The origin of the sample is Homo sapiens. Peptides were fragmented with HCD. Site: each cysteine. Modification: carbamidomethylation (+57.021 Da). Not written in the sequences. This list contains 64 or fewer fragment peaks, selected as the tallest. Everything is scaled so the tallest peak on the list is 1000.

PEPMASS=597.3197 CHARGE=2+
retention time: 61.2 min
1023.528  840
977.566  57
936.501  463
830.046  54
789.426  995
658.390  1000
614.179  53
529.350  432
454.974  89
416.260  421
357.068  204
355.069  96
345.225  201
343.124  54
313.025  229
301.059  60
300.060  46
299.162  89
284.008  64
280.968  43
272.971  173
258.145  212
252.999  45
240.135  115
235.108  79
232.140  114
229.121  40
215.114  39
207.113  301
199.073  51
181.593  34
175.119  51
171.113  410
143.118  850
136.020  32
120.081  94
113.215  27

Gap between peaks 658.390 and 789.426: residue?
The distance between the peaks is 131.036, which fits the residue mass of methionine (M), 131.040.

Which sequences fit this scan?
GISFMELALGR
Est. probability: 99%
Also possible: none

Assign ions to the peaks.
120.08 immonium F, 143.12 a_2, 171.11 b_2, 175.12 y_1, 207.11 SF-CO internal, 215.11 y_2-NH3, 232.14 y_2, 235.11 SF internal, 240.14 b_3-H2O, 258.15 b_3, 345.23 y_3, 416.26 y_4, 529.35 y_5, 658.39 y_6, 789.43 y_7, 936.50 y_8, 1023.53 y_9

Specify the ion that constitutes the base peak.
mz=658.390; ion=y_6; description=the last 6 residues (ELALGR), charge 1+

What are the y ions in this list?
y1, y2, y3, y4, y5, y6, y7, y8 and y9.

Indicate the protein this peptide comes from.
Dual specificity mitogen-activated protein kinase kinase 5 (MAP2K5, Q13163), residues 343 to 353.